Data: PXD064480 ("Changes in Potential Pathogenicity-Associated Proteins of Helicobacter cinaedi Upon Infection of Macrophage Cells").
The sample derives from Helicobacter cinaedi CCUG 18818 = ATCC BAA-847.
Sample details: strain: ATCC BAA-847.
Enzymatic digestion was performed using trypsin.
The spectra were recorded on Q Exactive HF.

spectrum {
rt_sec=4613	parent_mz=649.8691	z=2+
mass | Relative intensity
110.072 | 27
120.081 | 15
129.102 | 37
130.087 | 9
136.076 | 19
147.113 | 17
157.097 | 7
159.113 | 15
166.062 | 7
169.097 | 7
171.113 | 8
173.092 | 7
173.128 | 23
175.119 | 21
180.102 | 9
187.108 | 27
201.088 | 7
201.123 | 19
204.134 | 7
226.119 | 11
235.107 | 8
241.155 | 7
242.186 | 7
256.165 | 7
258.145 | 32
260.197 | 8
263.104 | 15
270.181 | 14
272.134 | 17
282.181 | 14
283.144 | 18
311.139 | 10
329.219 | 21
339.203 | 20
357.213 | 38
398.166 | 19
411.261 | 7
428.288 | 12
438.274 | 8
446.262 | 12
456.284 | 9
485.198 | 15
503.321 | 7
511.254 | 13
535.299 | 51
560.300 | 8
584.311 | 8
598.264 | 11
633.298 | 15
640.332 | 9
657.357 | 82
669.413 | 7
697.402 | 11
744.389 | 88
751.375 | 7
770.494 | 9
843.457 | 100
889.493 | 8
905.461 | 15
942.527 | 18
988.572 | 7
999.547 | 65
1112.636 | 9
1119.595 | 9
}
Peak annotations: [(129.102, "y1-H2O"), (130.087, "y1-NH3"), (147.113, "y1"), (157.097, "int(GV)"), (159.113, "a2"), (169.097, "b2-H2O"), (171.113, "int(LG)"), (173.128, "int(SL-CO)"), (187.108, "b2"), (201.123, "int(SL)"), (242.186, "y2-H2O"), (256.165, "int(GVV)"), (258.145, "int(SLG)"), (260.197, "y2"), (270.181, "int(LGV)"), (282.181, "b3-H2O"), (329.219, "a4"), (339.203, "b4-H2O"), (357.213, "b4"), (398.166, "int(PNGE)"), (428.288, "a5"), (438.274, "b5-H2O"), (446.262, "y4"), (456.284, "b5"), (511.254, "int(PNGEI)"), (560.300, "y5"), (640.332, "y6-NH3"), (657.357, "y6"), (744.389, "y7"), (843.457, "y8"), (942.527, "y9"), (999.547, "y10"), (1112.636, "y11")]
Ranking: {"VSLGVVSPNGEIK": "99%"}
PTMs: none | Chemical formula: C57H99N15O19 | Theoretical neutral mass: 1297.7242 Da | Error: -0.4 ppm | Explained intensity: 67% | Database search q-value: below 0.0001 | Measured neutral mass: 1297.724 Da